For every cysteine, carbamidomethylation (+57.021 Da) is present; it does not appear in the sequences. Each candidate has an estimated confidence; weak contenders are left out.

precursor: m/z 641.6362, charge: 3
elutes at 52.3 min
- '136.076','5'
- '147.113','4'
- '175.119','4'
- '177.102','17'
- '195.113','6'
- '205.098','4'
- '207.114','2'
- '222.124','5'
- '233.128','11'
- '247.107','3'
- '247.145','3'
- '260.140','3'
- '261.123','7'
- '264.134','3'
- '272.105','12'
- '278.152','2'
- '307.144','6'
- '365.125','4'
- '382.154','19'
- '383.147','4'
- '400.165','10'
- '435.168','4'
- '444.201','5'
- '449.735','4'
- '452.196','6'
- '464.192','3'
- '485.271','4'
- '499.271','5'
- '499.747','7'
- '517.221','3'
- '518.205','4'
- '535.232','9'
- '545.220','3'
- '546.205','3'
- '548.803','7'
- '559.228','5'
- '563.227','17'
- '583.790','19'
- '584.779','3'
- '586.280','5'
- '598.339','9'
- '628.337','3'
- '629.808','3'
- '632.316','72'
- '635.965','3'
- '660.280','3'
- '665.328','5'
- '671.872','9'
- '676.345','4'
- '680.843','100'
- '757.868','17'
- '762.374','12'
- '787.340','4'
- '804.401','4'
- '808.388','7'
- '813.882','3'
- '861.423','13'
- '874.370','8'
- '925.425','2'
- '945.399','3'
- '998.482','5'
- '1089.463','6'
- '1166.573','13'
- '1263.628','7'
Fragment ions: y12²⁺ (680.843); y11²⁺ (632.316); b3-H2O (382.154); y10²⁺ (583.790); b4 (563.227); y10 (1166.573); y7 (861.423); b2-NH3 (272.105); y13²⁺ (762.374); internal YP-CO (233.128); b3 (400.165); a4 (535.232); y8²⁺ (499.747); y11 (1263.628); internal YP (261.123); internal PP (195.113); imm. Y (136.076); y8 (998.482); y1 (175.119); y5 (676.345); y6 (804.401); b4-NH3 (546.205); b5 (660.280); precursor-NH3³⁺ (635.965); b4-H2O (545.220); y3 (464.192); b8 (925.425)
Putative peptide: CKQ(-17.03)YPPPAHGQIVCER
Probability correct: 70%
Other possibilities: something else, 30%

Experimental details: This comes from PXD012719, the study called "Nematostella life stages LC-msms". organism=Nematostella vectensis. enzyme=trypsin. Acquisition: HCD on Q Exactive.